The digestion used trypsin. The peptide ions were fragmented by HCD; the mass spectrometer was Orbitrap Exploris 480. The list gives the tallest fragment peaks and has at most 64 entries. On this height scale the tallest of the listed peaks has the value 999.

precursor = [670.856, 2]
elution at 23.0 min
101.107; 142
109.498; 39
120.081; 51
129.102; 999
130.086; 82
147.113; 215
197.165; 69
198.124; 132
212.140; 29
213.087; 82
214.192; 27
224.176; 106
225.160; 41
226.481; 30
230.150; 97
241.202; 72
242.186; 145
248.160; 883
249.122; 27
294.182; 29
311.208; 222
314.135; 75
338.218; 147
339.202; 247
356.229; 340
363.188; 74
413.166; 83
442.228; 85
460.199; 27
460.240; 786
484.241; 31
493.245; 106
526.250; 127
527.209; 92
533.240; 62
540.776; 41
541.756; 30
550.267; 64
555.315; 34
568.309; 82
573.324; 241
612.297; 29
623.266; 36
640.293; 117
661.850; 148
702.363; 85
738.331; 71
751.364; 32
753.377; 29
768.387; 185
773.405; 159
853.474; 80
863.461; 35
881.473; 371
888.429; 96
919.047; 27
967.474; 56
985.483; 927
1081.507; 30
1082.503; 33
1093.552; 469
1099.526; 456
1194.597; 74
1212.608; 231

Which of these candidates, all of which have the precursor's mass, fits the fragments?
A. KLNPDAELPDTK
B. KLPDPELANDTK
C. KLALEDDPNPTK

Selected: A, KLNPDAELPDTK. Number of matched b and y ions: 20 for A, 9 for B and 8 for C.

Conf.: secure
Marked peaks: 101.107 = a1; 129.102 = y1-H2O; 130.086 = y1-NH3; 147.113 = y1; 213.087 = internal-PD; 214.192 = a2; 224.176 = b2-H2O; 225.160 = b2-NH3; 230.150 = y2-H2O; 242.186 = b2; 248.160 = y2; 314.135 = internal-PDT; 338.218 = b3-H2O; 339.202 = b3-NH3; 356.229 = b3; 363.188 = y3; 413.166 = internal-PDAE; 442.228 = y4-H2O; 460.240 = y4; 484.241 = y9-H2O++; 493.245 = y9++; 526.250 = internal-PDAEL; 541.756 = y10-NH3++; 550.267 = y10++; 555.315 = y5-H2O; 568.309 = b5; 573.324 = y5; 661.850 = prec-H2O++; 702.363 = y6; 751.364 = b7-NH3; 768.387 = b7; 773.405 = y7; 853.474 = a8; 863.461 = b8-H2O; 881.473 = b8; 888.429 = y8; 967.474 = y9-H2O; 985.483 = y9; 1081.507 = y10-H2O; 1082.503 = y10-NH3; 1093.552 = b10; 1099.526 = y10; 1194.597 = b11; 1212.608 = y11